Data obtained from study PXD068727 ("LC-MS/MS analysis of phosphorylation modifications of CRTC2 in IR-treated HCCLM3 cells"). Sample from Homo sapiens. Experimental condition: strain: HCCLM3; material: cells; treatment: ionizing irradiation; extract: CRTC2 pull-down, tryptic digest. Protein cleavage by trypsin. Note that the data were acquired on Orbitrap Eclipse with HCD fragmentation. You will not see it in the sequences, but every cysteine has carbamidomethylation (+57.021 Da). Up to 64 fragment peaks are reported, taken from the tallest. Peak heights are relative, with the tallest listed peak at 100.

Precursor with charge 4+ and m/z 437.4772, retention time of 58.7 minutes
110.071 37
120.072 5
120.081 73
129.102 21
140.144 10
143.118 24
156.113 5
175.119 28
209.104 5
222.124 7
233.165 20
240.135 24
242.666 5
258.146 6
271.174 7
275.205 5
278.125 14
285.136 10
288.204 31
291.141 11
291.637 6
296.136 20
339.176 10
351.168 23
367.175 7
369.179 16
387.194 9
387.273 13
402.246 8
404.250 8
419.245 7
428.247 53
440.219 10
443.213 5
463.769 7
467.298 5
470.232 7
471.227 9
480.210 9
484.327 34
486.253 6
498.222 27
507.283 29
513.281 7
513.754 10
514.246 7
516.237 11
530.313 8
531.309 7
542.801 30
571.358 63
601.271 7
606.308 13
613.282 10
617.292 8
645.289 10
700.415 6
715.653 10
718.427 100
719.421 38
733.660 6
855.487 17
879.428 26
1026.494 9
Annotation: y1 (175.119) | y2 (288.204) | y3 (387.273) | y4 (484.327) | y4++ (242.666) | y5 (571.358) | y6 (718.427) | y7 (855.487) | y7++ (428.247) | y8++ (463.769) | y9++ (507.283) | y10++ (542.801) | b2 (258.146) | b4 (516.237) | y2-NH3 (271.174) | y4-NH3 (467.298) | y6-H2O (700.415) | y7-H2O++ (419.245) | b2-H2O (240.135) | b3-H2O (369.179) | b4-H2O (498.222) | b5-H2O (645.289) | internal-AH (209.104) | internal-SAH-H2O (278.125) | internal-HF (285.136) | internal-SAH (296.136) | internal-ASAH (367.175) | H immonium (110.071) | F immonium (120.081)
Best hit: EKEEFASAHFSPVLR (prob. 99%)
Mods: none | Calculated mass: 1745.8737 Da | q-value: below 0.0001 | Organism: Homo sapiens | Observed mass: 1745.880 Da | Residues the ladder does not order: E1-K2